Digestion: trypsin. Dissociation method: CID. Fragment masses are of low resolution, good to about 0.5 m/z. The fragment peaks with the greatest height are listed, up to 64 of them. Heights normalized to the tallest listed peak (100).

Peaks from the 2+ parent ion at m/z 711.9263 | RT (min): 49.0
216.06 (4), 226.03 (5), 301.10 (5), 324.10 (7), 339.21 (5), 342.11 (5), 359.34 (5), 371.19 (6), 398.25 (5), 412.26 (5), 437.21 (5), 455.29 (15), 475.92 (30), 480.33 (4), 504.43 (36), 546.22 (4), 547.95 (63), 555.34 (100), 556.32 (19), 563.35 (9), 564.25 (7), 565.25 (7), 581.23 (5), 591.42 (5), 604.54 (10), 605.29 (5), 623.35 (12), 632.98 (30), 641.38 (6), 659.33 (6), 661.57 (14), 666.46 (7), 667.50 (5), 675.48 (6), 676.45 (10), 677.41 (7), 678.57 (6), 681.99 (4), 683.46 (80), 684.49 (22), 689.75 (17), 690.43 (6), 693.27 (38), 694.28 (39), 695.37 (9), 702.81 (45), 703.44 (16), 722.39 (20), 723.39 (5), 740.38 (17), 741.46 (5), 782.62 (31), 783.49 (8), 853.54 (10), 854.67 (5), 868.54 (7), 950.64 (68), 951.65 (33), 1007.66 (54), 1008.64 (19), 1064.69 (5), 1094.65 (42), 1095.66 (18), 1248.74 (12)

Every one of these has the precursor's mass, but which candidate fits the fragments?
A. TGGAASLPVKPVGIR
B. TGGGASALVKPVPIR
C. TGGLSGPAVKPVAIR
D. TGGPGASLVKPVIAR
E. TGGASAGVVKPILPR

C. The counts of b and y ions that match are 5 for A, 6 for B, 20 for C, 14 for D and 7 for E.

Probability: 99%
Explained peaks: b3 216.06 | a4 301.10 | y3 359.34 | b5-H2O 398.25 | b6-H2O 455.29 | y9++ 475.92 | y10++ 504.43 | y11++ 547.95 | y5 555.34 | y5 isotope 556.32 | y12++ 604.54 | b8-H2O 623.35 | y13++ 632.98 | b8 641.38 | y14++ 661.57 | y6-NH3 666.46 | y6 683.46 | y6 isotope 684.49 | p-H2O++ 702.81 | b9-H2O 722.39 | b9 740.38 | b9 isotope 741.46 | y7 782.62 | y7 isotope 783.49 | y8 853.54 | y8 isotope 854.67 | b10 868.54 | y9 950.64 | y9 isotope 951.65 | y10 1007.66 | y10 isotope 1008.64 | b12 1064.69 | y11 1094.65 | y11 isotope 1095.66 | b14 1248.74